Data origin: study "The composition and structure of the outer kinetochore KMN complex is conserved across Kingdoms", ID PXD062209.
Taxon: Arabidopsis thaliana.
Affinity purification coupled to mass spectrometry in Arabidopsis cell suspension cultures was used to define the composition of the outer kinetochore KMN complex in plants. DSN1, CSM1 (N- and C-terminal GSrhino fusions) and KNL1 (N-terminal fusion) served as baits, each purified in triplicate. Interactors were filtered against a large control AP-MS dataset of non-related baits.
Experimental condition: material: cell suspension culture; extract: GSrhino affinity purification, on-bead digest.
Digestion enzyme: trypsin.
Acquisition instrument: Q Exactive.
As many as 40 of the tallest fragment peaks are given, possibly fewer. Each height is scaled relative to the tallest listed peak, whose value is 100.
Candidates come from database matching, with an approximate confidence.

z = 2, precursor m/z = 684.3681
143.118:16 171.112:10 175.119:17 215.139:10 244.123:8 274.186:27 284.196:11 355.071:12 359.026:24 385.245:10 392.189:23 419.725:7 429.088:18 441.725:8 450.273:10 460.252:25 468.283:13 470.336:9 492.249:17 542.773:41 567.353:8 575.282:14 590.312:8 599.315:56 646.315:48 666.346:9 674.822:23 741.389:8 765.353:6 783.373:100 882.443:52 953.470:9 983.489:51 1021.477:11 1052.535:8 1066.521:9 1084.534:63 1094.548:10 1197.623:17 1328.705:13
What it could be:
* GIITTVHADGEVR: 99%
Modified residues: none | Molecular formula: C58H98N18O20 | Monoisotopic mass: 1366.7205 Da | Precursor mass error: +0.9 ppm | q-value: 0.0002
Fragment matches:
y1 175.119
y2 274.186
y4 460.252
y5 575.282
y6 646.315
y7 783.373
y7++ 392.189
y8 882.443
y8++ 441.725
y9 983.489
y9++ 492.249
y10 1084.534
y10++ 542.773
y11 1197.623
y11++ 599.315
b2 171.112
b3 284.196
b4 385.245
b11 1094.548
y10-H2O 1066.521
y11-H2O++ 590.312
b5-H2O 468.283
b6-H2O 567.353
a2 143.118
int(IT) 215.139